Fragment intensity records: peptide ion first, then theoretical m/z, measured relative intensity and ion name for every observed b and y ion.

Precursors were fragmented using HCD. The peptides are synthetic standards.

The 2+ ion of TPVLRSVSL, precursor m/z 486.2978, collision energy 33
• [132.102]=62 <y1>
• [199.108]=63 <b2>
• [219.134]=99 <y2>
• [281.171]=4 <y5++>
• [298.176]=22 <b3>
• [318.202]=2 <y3>
• [377.235]=4 <b7++>
• [411.260]=2 <b4>
• [420.751]=2 <b8++>
• [435.774]=34 <y8++>
• [561.336]=37 <y5>
• [567.361]=5 <b5>
• [674.420]=100 <y6>
• [753.462]=15 <b7>
• [773.488]=71 <y7>
• [840.494]=6 <b8>
• [870.541]=11 <y8>

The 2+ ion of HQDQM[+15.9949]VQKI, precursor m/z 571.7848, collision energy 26
• [260.197]=51 <y2>
• [266.125]=27 <b2>
• [381.152]=22 <b3>
• [656.246]=17 <b5>
• [755.314]=44 <b6>
• [877.445]=37 <y7>
• [883.373]=100 <b7>
• [1005.503]=32 <y8>

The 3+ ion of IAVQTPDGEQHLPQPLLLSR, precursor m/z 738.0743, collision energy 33
• [175.119]=5 <y1>
• [185.128]=46 <b2>
• [262.151]=5 <y2>
• [284.197]=10 <b3>
• [349.732]=3 <y6++>
• [375.235]=6 <y3>
• [412.255]=5 <b4>
• [462.287]=4 <y8++>
• [488.319]=5 <y4>
• [513.303]=4 <b5>
• [518.829]=1 <y9++>
• [587.359]=2 <y10++>
• [601.403]=1 <y5>
• [651.388]=1 <y11++>
• [698.456]=23 <y6>
• [744.420]=13 <y13++>
• [801.934]=6 <y14++>
• [806.410]=2 <b15++>
• [826.515]=3 <y7>
• [850.460]=55 <y15++>
• [900.984]=22 <y16++>
• [923.567]=100 <y8>
• [965.013]=3 <y17++>
• [1014.547]=6 <y18++>
• [1036.651]=16 <y9>
• [1050.066]=2 <y19++>
• [1173.710]=10 <y10>
• [1176.564]=1 <b11>
• [1301.769]=3 <y11>
• [1487.833]=2 <y13>
• [1699.913]=2 <y15>

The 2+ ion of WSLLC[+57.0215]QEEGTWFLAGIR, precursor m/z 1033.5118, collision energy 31
• [175.119]=32 <y1>
• [274.119]=66 <b2>
• [288.203]=6 <y2>
• [345.224]=53 <y3>
• [387.203]=50 <b3>
• [416.262]=64 <y4>
• [482.274]=2 <y8++>
• [500.287]=14 <b4>
• [529.346]=48 <y5>
• [660.317]=4 <b5>
• [676.414]=50 <y6>
• [783.872]=4 <y13++>
• [788.376]=4 <b6>
• [862.493]=46 <y7>
• [896.956]=1 <y15++>
• [917.419]=3 <b7>
• [963.541]=25 <y8>
• [1020.562]=100 <y9>
• [1046.461]=1 <b8>
• [1149.605]=80 <y10>
• [1278.648]=75 <y11>
• [1406.706]=56 <y12>
• [1566.737]=72 <y13>
• [1679.821]=21 <y14>
• [1792.905]=3 <y15>
• [1879.937]=1 <y16>

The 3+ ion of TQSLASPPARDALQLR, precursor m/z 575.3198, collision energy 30
• [175.119]=2 <y1>
• [230.114]=19 <b2>
• [288.203]=1 <y2>
• [317.146]=4 <b3>
• [416.262]=1 <y3>
• [430.230]=1 <b4>
• [501.267]=1 <b5>
• [520.304]=1 <y9++>
• [529.346]=1 <y4>
• [568.830]=13 <y10++>
• [588.299]=1 <b6>
• [600.383]=2 <y5>
• [612.346]=18 <y11++>
• [647.865]=32 <y12++>
• [704.407]=20 <y13++>
• [715.410]=1 <y6>
• [747.923]=100 <y14++>
• [811.952]=1 <y15++>

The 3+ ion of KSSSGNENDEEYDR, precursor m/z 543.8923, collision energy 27
• [175.119]=24 <y1>
• [216.134]=5 <b2>
• [290.146]=32 <y2>
• [345.656]=7 <b7++>
• [447.220]=8 <b5>
• [453.209]=98 <y3>
• [460.191]=12 <b9++>
• [561.263]=36 <b6>
• [582.252]=100 <y4>
• [690.305]=48 <b7>
• [711.294]=45 <y5>
• [826.321]=43 <y6>
• [919.375]=24 <b9>
• [940.364]=13 <y7>

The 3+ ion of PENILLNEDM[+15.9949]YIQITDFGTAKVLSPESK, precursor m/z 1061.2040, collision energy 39
• [147.113]=15 <y1>
• [227.103]=51 <b2>
• [234.145]=22 <y2>
• [341.146]=100 <b3>
• [454.230]=36 <b4>
• [460.240]=40 <y4>
• [547.272]=19 <y5>
• [567.314]=22 <b5>
• [660.356]=9 <y6>
• [680.398]=11 <b6>
• [759.425]=13 <y7>
• [1038.510]=7 <b9>
• [1116.626]=8 <y11>
• [1263.694]=8 <y12>
• [1479.769]=10 <y14>

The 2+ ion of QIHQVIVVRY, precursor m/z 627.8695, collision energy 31
• [182.081]=1 <y1>
• [242.150]=5 <b2>
• [338.182]=11 <y2>
• [379.209]=29 <b3>
• [437.251]=12 <y3>
• [438.769]=2 <y7++>
• [507.298]=100 <y8++>
• [536.319]=26 <y4>
• [537.333]=21 <b9++>
• [563.840]=5 <y9++>
• [606.336]=6 <b5>
• [649.403]=50 <y5>
• [719.420]=2 <b6>
• [748.472]=65 <y6>
• [818.488]=2 <b7>
• [876.530]=74 <y7>
• [917.557]=1 <b8>
• [1013.589]=51 <y8>
• [1126.673]=1 <y9>